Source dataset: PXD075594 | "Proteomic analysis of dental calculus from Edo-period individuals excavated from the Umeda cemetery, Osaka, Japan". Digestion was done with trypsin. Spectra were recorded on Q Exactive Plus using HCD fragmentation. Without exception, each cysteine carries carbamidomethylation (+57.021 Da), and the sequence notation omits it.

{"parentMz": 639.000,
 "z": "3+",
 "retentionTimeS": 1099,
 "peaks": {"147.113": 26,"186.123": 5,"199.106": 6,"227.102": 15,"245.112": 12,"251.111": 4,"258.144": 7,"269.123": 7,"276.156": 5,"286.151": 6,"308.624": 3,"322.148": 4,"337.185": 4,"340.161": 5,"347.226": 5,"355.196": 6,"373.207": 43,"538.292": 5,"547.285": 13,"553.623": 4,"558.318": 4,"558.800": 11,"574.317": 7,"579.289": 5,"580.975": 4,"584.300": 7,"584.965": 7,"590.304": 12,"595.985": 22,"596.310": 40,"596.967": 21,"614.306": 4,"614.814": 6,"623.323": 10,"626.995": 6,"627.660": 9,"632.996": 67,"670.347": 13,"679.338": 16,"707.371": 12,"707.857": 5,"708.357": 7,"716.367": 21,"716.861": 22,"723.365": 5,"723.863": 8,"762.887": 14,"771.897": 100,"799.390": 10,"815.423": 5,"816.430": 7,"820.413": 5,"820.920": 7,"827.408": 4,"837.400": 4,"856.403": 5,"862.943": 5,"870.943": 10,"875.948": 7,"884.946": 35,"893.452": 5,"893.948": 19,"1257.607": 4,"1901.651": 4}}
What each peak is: y(1) 147.113, y(2) 276.156, y(3) 373.207, y(5) 558.318, y(10)^2+ 558.800, y(11)^2+ 623.323, y(13)^2+ 723.365, y(15)^2+ 815.423, y(16)^3+ 595.985, b(2) 286.151, b(6) 670.347, b(7) 799.390, b(10)^2+ 579.289, b(11)^2+ 614.814, b(12)^2+ 679.338, b(13)^2+ 707.857, b(14)^2+ 771.897, b(15)^2+ 820.413, b(16)^2+ 884.946, y(2)-H2O 258.144, y(3)-H2O 355.196, b(2)-NH3 269.123, b(3)-NH3 340.161, b(14)-H2O^2+ 762.887, b(16)-H2O^2+ 875.948, precursor-H2O^3+ 632.996, internal-GK 186.123, internal-PE-CO 199.106, internal-PE 227.102, b(13)^2+ isotope 708.357, y(13)^2+ isotope 723.863, b(15)^2+ isotope 820.920
Possible sequences:
1. ERAIAEETTRAEGKPEK (prob. 0.99)
Mods: none
Explained intensity: 63%
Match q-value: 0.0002
Measured neutral mass: 1913.978 Da